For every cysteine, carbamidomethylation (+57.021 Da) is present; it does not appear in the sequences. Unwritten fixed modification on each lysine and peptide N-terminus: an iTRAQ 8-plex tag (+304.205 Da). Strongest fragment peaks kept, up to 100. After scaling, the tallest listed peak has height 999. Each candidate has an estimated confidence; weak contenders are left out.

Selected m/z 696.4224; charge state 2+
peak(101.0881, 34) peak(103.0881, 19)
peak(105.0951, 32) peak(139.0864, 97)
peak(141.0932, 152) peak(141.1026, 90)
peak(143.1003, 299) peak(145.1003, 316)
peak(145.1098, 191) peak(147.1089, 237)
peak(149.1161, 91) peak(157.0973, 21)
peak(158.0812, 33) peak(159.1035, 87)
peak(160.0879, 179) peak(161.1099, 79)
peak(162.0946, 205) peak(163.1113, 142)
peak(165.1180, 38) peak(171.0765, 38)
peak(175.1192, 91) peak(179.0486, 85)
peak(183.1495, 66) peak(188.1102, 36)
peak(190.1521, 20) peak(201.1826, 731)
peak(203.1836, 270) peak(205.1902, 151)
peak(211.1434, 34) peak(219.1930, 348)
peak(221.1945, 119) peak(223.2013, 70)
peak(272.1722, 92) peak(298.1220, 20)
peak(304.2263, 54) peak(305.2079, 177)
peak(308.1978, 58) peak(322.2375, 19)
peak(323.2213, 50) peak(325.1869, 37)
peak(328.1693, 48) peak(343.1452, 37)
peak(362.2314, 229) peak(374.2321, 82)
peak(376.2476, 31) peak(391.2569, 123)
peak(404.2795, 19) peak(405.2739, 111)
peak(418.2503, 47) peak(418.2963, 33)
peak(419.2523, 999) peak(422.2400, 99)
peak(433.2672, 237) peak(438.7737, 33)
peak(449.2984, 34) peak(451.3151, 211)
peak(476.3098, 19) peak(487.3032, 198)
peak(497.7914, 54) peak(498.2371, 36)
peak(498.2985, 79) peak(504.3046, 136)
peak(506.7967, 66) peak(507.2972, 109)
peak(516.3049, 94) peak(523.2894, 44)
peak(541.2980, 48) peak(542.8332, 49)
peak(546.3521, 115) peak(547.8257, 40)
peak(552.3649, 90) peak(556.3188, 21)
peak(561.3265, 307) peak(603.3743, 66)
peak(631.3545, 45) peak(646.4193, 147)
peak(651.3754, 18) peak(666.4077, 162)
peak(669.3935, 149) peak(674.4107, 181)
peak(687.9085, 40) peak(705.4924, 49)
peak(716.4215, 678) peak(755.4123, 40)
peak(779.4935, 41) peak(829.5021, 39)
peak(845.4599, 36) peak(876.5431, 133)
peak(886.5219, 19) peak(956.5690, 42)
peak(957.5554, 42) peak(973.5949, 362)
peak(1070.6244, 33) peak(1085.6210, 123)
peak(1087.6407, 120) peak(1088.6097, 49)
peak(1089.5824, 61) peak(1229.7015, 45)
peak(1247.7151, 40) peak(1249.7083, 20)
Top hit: NPPINTK
Match confidence: 0.99
Modifications: only the fixed ones
Formula: C48[13C]14H106N16[15N]2O17
Theoretical neutral mass: 1390.8394 Da
Mass error: -6.6 ppm
Explained intensity: 25%
Cleavages seen: 6 of 6
Protein's organism: Homo sapiens
Measured neutral mass: 1390.830 Da
Stretches of unproven order: none
Labelled peaks:
b1	419.2523
y6	973.5949
y1	451.3151
y6++	487.3032
y3	666.4077
y5	876.5431
a1	391.2569
internal PPIN	422.2400
b2	516.3049
y2	552.3649
b2-H2O	498.2985
internal PPI	308.1978
internal PPINT	523.2894
y6-NH3	956.5690
y4	779.4935
prec-NH3++	687.9085
internal PIN	325.1869
y5++	438.7737

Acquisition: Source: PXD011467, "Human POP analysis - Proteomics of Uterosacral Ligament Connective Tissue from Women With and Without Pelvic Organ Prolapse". The sample was obtained from Homo sapiens. Experimental condition: material: uterosacral ligament connective tissue. Peptides were produced with trypsin as the protease. The mass spectrometer used for acquisition was Q Exactive.